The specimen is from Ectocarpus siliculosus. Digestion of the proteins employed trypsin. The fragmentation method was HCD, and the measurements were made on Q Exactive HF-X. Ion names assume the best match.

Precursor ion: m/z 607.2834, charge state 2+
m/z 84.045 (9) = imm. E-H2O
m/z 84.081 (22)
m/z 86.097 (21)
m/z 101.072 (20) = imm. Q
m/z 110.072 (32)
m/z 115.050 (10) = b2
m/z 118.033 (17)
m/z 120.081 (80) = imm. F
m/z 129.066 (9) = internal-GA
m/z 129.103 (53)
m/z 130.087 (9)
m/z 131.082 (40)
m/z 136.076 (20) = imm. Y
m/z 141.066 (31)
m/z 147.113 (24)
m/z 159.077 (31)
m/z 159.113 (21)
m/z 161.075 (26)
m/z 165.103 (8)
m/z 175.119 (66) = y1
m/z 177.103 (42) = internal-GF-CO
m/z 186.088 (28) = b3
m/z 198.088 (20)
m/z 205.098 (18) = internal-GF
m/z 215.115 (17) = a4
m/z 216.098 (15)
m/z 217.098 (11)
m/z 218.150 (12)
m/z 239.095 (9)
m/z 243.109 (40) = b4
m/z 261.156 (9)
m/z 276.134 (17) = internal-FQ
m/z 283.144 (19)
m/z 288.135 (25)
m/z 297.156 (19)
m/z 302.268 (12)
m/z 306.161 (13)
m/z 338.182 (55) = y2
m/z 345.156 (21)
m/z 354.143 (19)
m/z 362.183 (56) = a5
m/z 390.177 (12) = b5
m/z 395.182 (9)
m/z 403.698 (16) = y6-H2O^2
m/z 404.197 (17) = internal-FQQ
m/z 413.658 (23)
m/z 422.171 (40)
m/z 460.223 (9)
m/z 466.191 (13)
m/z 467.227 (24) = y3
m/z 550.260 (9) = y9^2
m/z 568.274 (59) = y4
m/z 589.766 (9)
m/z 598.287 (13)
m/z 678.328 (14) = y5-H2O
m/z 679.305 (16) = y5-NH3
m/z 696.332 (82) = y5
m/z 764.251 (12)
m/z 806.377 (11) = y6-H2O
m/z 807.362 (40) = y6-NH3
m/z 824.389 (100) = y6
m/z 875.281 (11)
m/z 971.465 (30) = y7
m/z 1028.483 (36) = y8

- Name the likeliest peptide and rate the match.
  GGAGFQQTEYR
Match confidence: very high